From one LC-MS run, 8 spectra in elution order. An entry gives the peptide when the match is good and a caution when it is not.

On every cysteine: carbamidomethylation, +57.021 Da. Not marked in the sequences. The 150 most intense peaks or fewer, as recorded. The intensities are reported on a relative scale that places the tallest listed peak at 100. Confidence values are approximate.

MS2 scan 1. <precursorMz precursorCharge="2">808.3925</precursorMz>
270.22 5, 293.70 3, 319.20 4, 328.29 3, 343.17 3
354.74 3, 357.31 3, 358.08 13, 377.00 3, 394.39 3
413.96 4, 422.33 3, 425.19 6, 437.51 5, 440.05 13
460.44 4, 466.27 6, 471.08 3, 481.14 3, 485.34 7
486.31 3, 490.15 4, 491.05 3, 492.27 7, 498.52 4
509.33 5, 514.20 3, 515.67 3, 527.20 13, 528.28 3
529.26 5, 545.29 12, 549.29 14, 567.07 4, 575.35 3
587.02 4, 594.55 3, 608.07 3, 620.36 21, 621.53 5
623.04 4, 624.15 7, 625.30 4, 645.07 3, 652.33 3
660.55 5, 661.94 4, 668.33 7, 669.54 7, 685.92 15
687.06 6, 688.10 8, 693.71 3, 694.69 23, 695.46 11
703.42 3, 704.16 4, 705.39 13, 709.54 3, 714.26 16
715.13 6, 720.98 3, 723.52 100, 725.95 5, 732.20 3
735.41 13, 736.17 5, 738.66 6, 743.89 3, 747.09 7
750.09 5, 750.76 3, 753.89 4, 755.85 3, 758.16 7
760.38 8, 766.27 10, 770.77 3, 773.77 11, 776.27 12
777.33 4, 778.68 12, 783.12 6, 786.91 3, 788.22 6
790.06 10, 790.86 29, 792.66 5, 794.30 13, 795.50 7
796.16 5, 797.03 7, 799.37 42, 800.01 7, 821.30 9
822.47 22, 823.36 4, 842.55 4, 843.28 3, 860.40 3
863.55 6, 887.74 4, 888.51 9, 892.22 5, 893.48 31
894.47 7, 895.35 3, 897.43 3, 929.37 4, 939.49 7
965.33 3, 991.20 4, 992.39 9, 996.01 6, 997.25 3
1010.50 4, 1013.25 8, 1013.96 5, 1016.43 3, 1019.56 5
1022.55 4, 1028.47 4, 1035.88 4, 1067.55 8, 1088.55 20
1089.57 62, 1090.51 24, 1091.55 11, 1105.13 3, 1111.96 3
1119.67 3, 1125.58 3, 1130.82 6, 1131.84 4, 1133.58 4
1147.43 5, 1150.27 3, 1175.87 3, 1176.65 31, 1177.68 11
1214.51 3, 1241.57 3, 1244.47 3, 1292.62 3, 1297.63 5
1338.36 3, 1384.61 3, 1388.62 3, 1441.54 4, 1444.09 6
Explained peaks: y3 at 319.20, y5 at 549.29, y6 at 620.36, y7 at 735.41, y8 at 822.47, y9 at 893.48, y10 at 992.39, y11 at 1089.57, y11^2+ at 545.29, y12 at 1176.65, y14 at 1388.62, b6 at 527.20, b12 at 1067.55, b14 at 1297.63, b15 at 1384.61, y14-H2O^2+ at 685.92, b5-H2O at 422.33, b6-H2O at 509.33, b8-H2O at 705.39, b10-H2O at 863.55, b8 or y15^2+ at 723.52, prec-H2O^2+ at 799.37, b6 M+1 at 528.28, y6 M+1 at 621.53, y8 M+1 at 823.36, y9 M+1 at 894.47, y11 M+1 at 1090.51, y12 M+1 at 1177.68
Proposed peptide: GLGPDSPVASN[+0.9840]ATESGR
Conf.: near certain, 99%
Modified residues: deamidation on N11 | Chemical formula: C65H106N20O28 | Monoisotopic mass: 1614.7485 Da | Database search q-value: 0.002 | Neutral mass: 1614.770 Da

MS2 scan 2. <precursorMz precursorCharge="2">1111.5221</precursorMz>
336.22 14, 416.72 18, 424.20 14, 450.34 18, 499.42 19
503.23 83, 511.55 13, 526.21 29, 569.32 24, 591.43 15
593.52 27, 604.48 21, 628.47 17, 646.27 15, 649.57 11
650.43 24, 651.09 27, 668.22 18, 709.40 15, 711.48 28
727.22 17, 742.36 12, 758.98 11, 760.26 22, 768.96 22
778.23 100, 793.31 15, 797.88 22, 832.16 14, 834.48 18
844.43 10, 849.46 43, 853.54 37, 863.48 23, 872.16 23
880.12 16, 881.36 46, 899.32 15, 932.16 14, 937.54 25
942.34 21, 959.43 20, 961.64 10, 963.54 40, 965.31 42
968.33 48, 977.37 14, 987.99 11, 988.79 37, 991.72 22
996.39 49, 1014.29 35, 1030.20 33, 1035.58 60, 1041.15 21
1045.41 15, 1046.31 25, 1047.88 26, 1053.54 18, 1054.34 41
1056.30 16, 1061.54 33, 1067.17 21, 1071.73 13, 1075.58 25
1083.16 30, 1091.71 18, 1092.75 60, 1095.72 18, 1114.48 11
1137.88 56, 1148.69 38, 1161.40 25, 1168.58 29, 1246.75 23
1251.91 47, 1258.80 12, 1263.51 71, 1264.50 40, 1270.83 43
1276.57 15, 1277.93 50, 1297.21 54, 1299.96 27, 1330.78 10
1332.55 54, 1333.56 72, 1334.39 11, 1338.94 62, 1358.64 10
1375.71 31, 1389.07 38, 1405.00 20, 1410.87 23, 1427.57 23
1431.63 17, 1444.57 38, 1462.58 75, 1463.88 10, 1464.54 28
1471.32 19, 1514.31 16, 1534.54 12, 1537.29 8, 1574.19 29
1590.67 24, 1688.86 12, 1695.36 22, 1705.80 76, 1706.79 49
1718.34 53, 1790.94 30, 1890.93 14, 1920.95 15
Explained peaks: y4 at 503.23, y5 at 650.43, y6 at 778.23, y7 at 849.46, y8 at 963.54, y9 at 1091.71, y10 at 1148.69, y11 at 1263.51, y13 at 1462.58, y15 at 1590.67, y16 at 1705.80, y16^2+ at 853.54, y19^2+ at 996.39, b8 at 760.26, b10 at 959.43, b15 at 1444.57, b8-H2O at 742.36, b10-NH3 at 942.34, b11-H2O at 1056.30, b15-NH3 at 1427.57, y11 M+1 at 1264.50, y16 M+1 at 1706.79
Proposed peptide: TEQASN[+0.9840]GAAQDGQNAQFSLQR
Conf.: very likely, 95%
Modified residues: deamidation on N6 | Chemical formula: C89H140N30O37 | Monoisotopic mass: 2220.9996 Da | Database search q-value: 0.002 | Neutral mass: 2221.030 Da

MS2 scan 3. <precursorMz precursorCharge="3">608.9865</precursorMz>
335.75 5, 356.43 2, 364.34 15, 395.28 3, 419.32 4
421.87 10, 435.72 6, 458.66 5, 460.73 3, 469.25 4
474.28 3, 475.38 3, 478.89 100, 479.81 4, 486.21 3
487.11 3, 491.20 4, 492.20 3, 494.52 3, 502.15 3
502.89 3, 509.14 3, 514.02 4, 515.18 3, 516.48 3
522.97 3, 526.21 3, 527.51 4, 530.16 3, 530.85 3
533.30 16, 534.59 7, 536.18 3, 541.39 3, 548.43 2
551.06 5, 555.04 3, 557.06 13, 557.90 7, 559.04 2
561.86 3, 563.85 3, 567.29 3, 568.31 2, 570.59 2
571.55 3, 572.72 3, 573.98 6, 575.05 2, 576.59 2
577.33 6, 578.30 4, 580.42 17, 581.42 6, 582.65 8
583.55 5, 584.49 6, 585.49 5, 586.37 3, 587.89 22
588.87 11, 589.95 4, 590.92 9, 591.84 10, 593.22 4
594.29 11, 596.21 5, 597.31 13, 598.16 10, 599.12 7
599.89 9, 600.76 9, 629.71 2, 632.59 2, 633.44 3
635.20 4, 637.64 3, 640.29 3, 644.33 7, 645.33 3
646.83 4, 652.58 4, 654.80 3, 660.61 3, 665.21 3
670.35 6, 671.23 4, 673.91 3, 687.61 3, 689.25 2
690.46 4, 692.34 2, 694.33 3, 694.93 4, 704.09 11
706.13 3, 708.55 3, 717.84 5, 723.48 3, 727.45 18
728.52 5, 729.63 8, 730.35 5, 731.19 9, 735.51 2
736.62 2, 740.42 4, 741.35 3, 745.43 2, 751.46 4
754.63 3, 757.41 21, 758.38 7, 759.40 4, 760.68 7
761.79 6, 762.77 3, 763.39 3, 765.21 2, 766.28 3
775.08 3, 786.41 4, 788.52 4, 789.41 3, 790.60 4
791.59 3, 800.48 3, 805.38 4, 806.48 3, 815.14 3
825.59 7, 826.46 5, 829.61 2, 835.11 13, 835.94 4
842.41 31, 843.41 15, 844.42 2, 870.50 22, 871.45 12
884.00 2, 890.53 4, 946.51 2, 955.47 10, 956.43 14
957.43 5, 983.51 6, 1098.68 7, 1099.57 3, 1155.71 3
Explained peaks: nothing assigned
Proposed peptide: unassigned
Neutral mass: 1823.938 Da

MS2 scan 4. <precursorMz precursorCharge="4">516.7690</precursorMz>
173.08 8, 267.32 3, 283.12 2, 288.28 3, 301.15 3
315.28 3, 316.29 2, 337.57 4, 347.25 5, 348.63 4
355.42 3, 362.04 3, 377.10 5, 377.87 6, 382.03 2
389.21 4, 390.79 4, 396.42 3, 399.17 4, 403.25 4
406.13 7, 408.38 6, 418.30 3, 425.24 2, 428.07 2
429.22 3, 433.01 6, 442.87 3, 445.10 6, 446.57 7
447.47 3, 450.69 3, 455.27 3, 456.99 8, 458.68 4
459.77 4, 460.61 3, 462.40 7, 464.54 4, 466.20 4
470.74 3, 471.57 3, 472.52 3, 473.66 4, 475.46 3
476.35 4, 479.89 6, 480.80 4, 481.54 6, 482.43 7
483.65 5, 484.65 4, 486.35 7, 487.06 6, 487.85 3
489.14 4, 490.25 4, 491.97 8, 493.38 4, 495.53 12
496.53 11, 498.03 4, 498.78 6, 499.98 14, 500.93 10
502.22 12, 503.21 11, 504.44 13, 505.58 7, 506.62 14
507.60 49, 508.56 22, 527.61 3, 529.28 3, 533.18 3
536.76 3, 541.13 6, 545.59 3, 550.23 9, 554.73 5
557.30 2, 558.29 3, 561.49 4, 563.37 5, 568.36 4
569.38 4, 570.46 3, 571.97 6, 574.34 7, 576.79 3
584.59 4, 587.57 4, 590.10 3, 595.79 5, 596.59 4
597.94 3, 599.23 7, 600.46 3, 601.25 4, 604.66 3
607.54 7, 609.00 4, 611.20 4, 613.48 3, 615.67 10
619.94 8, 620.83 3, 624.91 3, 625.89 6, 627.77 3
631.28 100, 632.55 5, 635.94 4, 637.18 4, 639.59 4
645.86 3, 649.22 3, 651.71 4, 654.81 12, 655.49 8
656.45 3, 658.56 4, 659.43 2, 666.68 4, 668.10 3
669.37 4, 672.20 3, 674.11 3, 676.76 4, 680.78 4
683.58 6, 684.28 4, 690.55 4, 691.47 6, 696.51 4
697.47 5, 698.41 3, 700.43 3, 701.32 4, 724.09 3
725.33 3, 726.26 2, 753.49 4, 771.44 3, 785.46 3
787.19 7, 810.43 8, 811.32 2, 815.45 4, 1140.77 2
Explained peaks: y5 at 599.23, y8 at 810.43, y17^3+ at 631.28, y18^3+ at 654.81, b2 at 173.08, a5 at 502.22, y8 M+1 at 811.32
Proposed peptide: TADELHCTVLIGGPLSDHK via the M+1 peak
Conf.: near certain, 99%
Modified residues: only the fixed ones | Chemical formula: C88H143N25O30S | Monoisotopic mass: 2062.0153 Da | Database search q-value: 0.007 | Neutral mass: 2063.047 Da (M+1 peak)

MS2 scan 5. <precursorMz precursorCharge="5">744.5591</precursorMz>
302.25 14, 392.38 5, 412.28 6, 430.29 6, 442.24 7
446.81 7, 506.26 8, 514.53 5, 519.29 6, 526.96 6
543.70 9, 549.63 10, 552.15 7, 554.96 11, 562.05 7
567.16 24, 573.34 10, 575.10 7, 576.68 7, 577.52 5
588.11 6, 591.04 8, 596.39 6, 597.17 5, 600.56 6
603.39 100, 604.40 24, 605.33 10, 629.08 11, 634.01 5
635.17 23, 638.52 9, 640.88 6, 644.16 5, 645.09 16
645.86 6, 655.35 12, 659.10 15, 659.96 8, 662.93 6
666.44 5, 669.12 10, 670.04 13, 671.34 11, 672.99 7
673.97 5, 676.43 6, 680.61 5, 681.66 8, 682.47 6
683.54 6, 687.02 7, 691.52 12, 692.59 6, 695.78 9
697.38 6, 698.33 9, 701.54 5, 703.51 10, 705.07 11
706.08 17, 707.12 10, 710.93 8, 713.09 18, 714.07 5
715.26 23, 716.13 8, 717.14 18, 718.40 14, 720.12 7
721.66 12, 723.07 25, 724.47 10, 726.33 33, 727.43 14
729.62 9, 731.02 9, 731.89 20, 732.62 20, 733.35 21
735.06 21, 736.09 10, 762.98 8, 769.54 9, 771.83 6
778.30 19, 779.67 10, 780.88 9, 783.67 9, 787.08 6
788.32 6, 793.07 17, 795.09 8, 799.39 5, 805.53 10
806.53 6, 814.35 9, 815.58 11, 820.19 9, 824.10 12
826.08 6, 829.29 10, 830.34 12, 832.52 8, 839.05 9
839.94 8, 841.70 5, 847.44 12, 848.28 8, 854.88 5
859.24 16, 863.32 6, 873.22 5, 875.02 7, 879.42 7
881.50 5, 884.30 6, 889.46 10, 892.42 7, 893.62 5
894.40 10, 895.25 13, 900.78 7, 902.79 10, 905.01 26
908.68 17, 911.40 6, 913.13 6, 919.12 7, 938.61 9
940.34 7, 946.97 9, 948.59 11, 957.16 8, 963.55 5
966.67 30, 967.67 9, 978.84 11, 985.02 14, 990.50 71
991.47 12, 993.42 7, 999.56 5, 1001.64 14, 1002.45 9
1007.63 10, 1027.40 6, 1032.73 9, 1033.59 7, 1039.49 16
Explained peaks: y4 at 506.26, y5 at 603.39, y7 at 879.42, b5 at 659.10, b7 at 859.24, b26^3+ or y8-NH3 at 990.50, y5 M+1 at 604.40, b5 M+1 at 659.96
Proposed peptide: YRLPEVTCKPDAQSAADCTGRYGNQEFPMSIR via the M+1 peak
Conf.: toss-up, 40%
Other candidates: YRLPEVTCKPDAQSAADCTGRYGN[+0.9840]QEFPMSIR (long shot, 30%); YRLPEVTCKPDAQSAADCTGRYGNQ[+0.9840]EFPMSIR (long shot, 15%)
Neutral mass: 3717.759 Da (M+1 peak)

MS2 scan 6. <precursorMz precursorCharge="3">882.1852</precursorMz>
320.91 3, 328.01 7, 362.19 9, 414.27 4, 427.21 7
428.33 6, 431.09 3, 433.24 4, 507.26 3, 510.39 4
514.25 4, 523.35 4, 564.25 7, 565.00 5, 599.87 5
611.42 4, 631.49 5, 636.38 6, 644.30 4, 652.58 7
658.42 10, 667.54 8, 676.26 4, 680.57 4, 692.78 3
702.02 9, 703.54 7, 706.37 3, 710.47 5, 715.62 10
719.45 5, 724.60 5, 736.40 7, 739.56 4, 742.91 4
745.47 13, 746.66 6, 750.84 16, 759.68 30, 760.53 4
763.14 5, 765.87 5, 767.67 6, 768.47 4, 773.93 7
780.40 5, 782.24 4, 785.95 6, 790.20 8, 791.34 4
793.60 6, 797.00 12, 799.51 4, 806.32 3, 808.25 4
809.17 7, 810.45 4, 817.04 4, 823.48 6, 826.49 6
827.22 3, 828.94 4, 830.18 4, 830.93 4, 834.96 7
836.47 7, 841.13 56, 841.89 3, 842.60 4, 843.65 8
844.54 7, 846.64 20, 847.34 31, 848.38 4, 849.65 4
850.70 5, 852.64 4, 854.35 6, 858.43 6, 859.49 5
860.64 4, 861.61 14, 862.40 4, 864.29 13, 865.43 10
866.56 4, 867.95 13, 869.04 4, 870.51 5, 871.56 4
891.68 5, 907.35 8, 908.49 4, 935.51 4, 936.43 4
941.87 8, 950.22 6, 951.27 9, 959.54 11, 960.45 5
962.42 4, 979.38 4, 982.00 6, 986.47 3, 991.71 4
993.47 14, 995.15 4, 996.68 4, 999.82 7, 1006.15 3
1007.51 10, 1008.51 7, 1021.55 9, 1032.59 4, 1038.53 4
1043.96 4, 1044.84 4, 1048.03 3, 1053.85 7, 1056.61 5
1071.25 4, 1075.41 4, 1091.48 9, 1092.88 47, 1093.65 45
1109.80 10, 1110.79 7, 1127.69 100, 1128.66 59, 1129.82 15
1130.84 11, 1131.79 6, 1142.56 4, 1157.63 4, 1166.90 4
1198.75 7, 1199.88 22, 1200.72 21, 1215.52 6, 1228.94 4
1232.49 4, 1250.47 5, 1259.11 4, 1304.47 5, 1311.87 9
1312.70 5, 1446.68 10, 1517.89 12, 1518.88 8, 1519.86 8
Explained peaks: y7 at 631.49, y8 at 745.47, y9 at 858.43, y10 at 959.54, y12 at 1127.69, y13 at 1198.75, y13^2+ at 599.87, y22^2+ at 1109.80, b4 at 427.21, b6 at 611.42, b14 at 1517.89, b14^2+ at 759.68, b16^2+ at 843.65, b19^2+ at 1007.51, y8 M+1 at 746.66, y10 M+1 at 960.45, y12 M+1 at 1128.66, b14 M+1 at 1518.88
Proposed peptide: TILVIAE[+14.0157]HDNKVVAPATLNTVAAAAK
Conf.: long shot, 25%
Other candidates: TILVIAEHD[+14.0157]NKVVAPATLNTVAAAAK (long shot, 10%)
The peaks do not settle the modification site.
Neutral mass: 2643.534 Da

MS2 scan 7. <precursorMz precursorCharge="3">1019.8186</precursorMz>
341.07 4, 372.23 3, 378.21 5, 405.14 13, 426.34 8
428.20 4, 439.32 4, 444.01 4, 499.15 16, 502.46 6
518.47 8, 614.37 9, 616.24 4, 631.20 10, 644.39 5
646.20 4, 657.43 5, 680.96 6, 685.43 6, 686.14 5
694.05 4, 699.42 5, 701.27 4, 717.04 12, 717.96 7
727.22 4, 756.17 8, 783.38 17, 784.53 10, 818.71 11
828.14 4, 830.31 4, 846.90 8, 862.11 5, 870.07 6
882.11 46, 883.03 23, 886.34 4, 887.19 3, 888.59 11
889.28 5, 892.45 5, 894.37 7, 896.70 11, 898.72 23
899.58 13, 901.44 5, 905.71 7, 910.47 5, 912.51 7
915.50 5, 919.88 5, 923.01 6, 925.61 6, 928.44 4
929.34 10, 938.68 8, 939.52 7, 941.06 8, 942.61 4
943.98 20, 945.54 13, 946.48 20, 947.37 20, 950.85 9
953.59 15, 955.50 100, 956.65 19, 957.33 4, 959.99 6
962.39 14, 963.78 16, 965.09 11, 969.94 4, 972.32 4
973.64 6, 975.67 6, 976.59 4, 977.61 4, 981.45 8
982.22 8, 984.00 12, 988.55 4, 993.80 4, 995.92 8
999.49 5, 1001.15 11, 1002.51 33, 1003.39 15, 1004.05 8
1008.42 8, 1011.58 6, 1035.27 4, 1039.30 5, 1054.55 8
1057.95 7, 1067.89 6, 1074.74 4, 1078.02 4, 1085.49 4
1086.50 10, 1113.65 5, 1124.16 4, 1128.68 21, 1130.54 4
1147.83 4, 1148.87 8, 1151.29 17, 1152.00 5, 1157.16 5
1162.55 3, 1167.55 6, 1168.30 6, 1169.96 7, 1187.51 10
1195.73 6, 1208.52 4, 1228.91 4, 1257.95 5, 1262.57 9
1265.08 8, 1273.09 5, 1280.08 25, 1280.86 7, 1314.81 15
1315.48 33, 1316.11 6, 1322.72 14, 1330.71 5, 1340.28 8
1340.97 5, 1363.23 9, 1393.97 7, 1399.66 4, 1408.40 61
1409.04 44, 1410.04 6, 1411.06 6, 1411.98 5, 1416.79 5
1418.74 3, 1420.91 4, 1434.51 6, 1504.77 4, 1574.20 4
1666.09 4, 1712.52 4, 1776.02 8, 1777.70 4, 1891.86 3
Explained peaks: y8 at 783.38, y12^2+ at 614.37, y20^2+ at 955.50, y23^2+ at 1151.29, y27^2+ at 1315.48, y28^2+ at 1408.40, b3 at 428.20, b4 at 499.15, b6 at 685.43, b18^2+ at 915.50, b19^2+ at 965.09, y20-H2O^2+ at 946.48, b11-NH3 at 1187.51, y11 or b22-H2O^2+ at 1128.68, y8 M+1 at 784.53
Proposed peptide: IQWAGEAMFIGESGSGHAVVMDGPPENGGR via the M+1 peak
Conf.: very likely, 90%
Modified residues: none | Chemical formula: C131H198N38O43S2 | Monoisotopic mass: 3055.3916 Da | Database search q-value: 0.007 | Neutral mass: 3056.434 Da (M+1 peak)

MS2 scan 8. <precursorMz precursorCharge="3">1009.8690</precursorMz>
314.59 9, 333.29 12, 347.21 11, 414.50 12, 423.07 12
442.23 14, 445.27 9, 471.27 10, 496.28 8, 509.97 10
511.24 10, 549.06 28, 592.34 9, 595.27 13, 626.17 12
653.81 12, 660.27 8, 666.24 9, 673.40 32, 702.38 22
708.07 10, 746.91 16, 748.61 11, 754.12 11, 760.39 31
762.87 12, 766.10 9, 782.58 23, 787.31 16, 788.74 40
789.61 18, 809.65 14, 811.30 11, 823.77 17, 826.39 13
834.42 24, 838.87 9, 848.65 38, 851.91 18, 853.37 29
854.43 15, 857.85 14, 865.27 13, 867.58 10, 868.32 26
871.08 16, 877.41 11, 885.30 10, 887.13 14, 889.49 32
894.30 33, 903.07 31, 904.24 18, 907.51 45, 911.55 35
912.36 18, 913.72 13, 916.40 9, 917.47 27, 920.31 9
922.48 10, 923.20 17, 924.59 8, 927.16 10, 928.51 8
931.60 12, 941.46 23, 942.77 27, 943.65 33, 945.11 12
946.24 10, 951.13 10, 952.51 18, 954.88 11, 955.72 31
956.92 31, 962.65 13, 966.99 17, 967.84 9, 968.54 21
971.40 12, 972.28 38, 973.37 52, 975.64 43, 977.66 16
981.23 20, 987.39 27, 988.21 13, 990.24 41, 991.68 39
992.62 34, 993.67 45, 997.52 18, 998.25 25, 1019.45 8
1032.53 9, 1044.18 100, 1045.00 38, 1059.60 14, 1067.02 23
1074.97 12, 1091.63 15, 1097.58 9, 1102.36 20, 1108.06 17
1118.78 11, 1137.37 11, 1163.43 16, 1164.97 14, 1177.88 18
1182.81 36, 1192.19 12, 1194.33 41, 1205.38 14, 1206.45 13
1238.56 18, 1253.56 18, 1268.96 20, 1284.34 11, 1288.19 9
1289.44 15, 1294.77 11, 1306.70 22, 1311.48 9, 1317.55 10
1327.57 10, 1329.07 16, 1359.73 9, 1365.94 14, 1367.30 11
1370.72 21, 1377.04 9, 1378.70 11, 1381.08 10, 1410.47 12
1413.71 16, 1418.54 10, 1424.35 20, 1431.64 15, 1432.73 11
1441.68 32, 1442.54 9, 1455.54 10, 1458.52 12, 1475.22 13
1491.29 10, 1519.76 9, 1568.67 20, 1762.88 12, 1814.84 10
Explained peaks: y6 at 673.40, y7 at 760.39, y8 at 889.49, y9 at 990.24, y13 at 1306.70, y14^2+ at 746.91, y17^2+ at 917.47, y19^2+ at 1044.18, y21^2+ at 1137.37, y22^2+ at 1194.33, b16^2+ at 911.55, b22^2+ at 1177.88, b9-H2O at 922.48, b10-H2O or b19^2+ at 1019.45
Proposed peptide: QVAELVNADPREIVWTSGATESDNLAIK via the M+1 peak
Conf.: very likely, 90%
Modified residues: none | Chemical formula: C131H212N36O46 | Monoisotopic mass: 3025.5356 Da | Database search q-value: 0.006 | Neutral mass: 3026.585 Da (M+1 peak)

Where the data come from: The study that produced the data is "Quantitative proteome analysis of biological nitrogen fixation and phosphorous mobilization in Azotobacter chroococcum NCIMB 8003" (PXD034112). Label-free quantitative proteomics of the free-living diazotroph Azotobacter chroococcum grown under nitrogen-fixing (diazotrophic) and/or phosphorus-mobilizing conditions. Cells were sampled at matched growth and consumption rates to compare proteome changes between conditions. The dataset was later reanalysed to test how statistical methods affect functional enrichment. Cells washed in phosphate buffer, sonicated, proteins precipitated with 2D Clean-Up kit, resuspended in urea buffer; label-free LC-MS/MS on Orbitrap Fusion. Digestion protease: trypsin. MS2 spectra: CID, acquired on Orbitrap Fusion. Fragment tolerance: 0.5 m/z.